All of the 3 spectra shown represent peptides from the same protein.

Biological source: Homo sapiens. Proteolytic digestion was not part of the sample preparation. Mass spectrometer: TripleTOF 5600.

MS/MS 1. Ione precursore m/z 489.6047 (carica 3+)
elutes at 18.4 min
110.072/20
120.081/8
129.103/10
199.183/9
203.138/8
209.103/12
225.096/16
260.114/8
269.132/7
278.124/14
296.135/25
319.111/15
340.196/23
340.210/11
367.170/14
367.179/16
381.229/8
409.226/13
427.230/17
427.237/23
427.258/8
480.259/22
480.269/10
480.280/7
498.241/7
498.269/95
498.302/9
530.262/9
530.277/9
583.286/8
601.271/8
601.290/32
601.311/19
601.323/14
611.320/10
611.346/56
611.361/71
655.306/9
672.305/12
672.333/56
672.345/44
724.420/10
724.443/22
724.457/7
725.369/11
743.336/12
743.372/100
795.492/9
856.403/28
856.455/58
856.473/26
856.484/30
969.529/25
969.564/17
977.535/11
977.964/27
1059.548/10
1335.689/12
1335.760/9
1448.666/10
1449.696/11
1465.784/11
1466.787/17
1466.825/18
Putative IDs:
1. KNTDAAAALLASHAI, 99%
Marked peaks: 110.072 H immonium, 203.138 y2+, 209.103 int HA, 225.096 int SH, 278.124 int ASH-H2O, 296.135 int ASH, 340.196 y3+, 367.170 int ASHA, 409.226 y4-H2O+, 427.230 y4+, 480.259 y5-H2O+, 498.269 y5+, 530.262 b5+, 583.286 b6-H2O+, 601.290 b6+, 611.346 y6+, 655.306 b7-NH3+, 672.333 b7+, 724.443 y7+, 725.369 b8-H2O+, 743.372 b8+, 856.455 b9+, 969.529 b10+, 1335.689 b14+, 1466.787 parent+

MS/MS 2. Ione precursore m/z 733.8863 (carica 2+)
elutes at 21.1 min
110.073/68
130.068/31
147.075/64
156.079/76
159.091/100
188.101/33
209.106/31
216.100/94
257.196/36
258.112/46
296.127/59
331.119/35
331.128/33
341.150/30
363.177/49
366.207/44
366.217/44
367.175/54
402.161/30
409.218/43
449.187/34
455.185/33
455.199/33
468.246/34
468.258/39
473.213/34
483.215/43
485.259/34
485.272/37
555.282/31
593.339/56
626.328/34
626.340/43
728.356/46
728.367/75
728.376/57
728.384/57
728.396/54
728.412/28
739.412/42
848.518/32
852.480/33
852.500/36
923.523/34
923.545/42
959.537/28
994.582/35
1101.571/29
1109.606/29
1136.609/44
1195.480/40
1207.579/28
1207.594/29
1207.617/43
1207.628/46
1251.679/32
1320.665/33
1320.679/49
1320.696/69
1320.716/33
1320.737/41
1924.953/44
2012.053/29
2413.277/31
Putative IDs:
1. NTDAAAALLASHAIQ, 99%
Marked peaks: 110.073 H immonium, 147.075 y1+, 188.101 a2+, 216.100 b2+, 331.128 b3+, 367.175 int ASHA, 402.161 b4+, 409.218 int LASH, 455.185 b5-H2O+, 468.258 y4+, 555.282 y5+, 626.328 y6+, 626.340 y13++, 728.356 b8+, 739.412 y7+, 852.500 y8+, 923.523 y9+, 994.582 y10+, 1207.617 b13+, 1251.679 y13+, 1320.696 b14+

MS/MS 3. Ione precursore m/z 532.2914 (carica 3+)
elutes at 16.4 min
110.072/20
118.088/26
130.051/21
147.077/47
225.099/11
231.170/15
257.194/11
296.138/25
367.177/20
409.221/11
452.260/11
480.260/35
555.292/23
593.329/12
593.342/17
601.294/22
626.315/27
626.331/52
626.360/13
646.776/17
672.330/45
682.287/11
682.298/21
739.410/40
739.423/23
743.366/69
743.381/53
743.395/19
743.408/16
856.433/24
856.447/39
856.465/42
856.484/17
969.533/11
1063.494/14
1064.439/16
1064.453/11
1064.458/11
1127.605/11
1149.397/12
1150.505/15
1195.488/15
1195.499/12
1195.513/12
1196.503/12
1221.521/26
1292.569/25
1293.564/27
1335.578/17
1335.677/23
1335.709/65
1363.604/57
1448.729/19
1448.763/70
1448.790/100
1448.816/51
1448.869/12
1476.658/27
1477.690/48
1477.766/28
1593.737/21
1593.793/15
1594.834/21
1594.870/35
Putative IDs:
1. KNTDAAAALLASHAIQ, 99%
Marked peaks: 110.072 H immonium, 130.051 y1-NH3+, 147.077 y1+, 296.138 int ASH, 409.221 int LASH, 555.292 y5+, 601.294 b6+, 626.331 y6+, 672.330 b7+, 739.410 y7+, 743.366 b8+, 856.447 b9+, 969.533 b10+, 1127.605 b12+, 1335.677 y14-NH3+, 1335.709 b14+, 1448.763 y15-H2O+, 1448.790 b15+

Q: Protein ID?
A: Neurogenic locus notch homolog protein 2 (NOTCH2, Q04721).